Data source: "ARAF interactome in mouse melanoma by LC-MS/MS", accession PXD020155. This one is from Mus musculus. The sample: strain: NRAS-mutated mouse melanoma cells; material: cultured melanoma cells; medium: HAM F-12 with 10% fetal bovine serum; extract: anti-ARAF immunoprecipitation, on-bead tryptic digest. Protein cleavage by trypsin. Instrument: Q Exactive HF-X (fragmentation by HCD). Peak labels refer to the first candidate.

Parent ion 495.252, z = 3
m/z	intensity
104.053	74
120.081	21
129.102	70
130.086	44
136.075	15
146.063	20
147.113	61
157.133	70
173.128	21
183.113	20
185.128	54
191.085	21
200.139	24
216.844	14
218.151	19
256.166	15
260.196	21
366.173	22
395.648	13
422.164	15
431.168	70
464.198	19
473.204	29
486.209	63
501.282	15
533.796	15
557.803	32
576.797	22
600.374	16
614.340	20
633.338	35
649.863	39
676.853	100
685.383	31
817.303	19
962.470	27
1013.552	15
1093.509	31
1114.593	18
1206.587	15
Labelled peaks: 147.113 is y1 +K, 260.196 is y2 +L, 576.797 is y9²⁺, 633.338 is y10²⁺ +L, 676.853 is y11²⁺ +S, 1093.509 is b9, 129.102 is y1-H2O, 130.086 is y1-NH3, 191.085 is a2, 104.053 is imm(M), 120.081 is imm(F)
Candidate: MSLNERFTNMLK
Confidence: confident
Other possibilities: none
Elemental formula: C63H106N18O19S2 | Theoretical neutral mass: 1482.7323 Da | Bond coverage: 6 of 11 | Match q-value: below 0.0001 | Protein: Chromatin target of PRMT1 protein (Chtop, Q9CY57) | Taxon: Mus musculus | Observed mass: 1482.734 Da
Further peaks fit a co-eluting peptide: LAALTAADRVPWAK, charge 3, m/z 494.95; its peaks: 185.128 is b2, 218.151 is y2, 256.166 is b3, 501.282 is y4, 1013.552 is y9, 1114.593 is y10